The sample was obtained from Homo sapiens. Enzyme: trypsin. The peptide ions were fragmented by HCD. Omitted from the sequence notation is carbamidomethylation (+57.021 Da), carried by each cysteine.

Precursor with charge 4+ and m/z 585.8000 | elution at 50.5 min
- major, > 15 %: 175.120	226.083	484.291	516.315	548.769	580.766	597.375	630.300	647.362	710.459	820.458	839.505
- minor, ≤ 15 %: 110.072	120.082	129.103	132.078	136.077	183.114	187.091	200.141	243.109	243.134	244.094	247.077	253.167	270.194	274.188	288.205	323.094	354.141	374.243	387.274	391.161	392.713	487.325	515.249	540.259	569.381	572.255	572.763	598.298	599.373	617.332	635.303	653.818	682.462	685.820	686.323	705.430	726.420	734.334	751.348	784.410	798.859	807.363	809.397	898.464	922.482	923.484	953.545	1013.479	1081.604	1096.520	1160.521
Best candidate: IRVDILENQVM[Oxidation]DNHMELVR - good, 90%
Mods: oxidation on M11
Elemental formula: C98H166N30O32S2
Monoisotopic mass: 2339.1726 Da
Error: -0.7 ppm
Explained intensity: 75%
Measured neutral mass: 2339.171 Da
Residues whose order the peaks leave open: I1-R2, V3-D4
Marked peaks: 597.375 b5+; 484.291 b4+; 710.459 b6+; 580.766 y9++; 839.505 b7+; 630.300 y10++; 175.120 y1+; 226.083 internal EN-H2O; 647.362 y5+; 516.315 y4+; 548.769 y9-CH4SO++; 243.109 internal NQ; 387.274 y3+; 1096.520 y9-CH4SO+; 686.323 y11-NH3++ M+1; 898.464 y7+; 598.298 y10-CH4SO++; 685.820 y11-NH3++; 1160.521 y9+; 253.167 b2-NH3+; 110.072 imm. H; 784.410 y6+; 953.545 b8+; 274.188 y2+; 751.348 y12++; 807.363 y13-NH3++; 1081.604 b9+; 1013.479 y8+; 572.255 y9-NH3++; 270.194 b2+; 243.134 internal LE; 392.713 y6++; 569.381 a5+; 244.094 internal EN; 682.462 a6+